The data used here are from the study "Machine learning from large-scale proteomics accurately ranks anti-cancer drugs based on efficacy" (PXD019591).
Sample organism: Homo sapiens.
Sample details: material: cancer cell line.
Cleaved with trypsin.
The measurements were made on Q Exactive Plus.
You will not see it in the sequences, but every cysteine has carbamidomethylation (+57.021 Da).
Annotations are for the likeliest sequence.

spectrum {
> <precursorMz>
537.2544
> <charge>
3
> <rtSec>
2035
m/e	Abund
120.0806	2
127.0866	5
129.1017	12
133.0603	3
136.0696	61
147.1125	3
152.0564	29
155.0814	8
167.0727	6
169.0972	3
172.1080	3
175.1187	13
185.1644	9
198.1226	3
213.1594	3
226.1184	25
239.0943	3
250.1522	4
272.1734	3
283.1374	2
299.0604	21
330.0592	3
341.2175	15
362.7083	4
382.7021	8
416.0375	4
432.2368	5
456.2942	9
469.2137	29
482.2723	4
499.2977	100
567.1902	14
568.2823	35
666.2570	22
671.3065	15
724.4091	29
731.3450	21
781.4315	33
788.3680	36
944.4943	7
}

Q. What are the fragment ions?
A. {"y1+ +R": 175.1187, "y4+ +PQV": 499.2977, "y4++": 250.1522, "y6+ +PQ": 724.4091, "y6++": 362.7083, "y7+ +G": 781.4315, "y8+ +Y": 944.4943, "b4+": 567.1902, "b5+ +V": 666.2570, "y4-NH3+": 482.2723, "y7-NH3++": 382.7021, "b4-H3PO4+": 469.2137, "b5-H3PO4+": 568.2823, "b6-H3PO4+": 731.3450, "b7-H3PO4+": 788.3680, "internal-GP-CO": 127.0866, "internal-GP": 155.0814, "internal-PQ-CO": 198.1226, "internal-PQ": 226.1184, "internal-GPQ": 283.1374}

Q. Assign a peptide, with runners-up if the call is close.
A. S[Phospho]RQDVYGPQPQVR, confident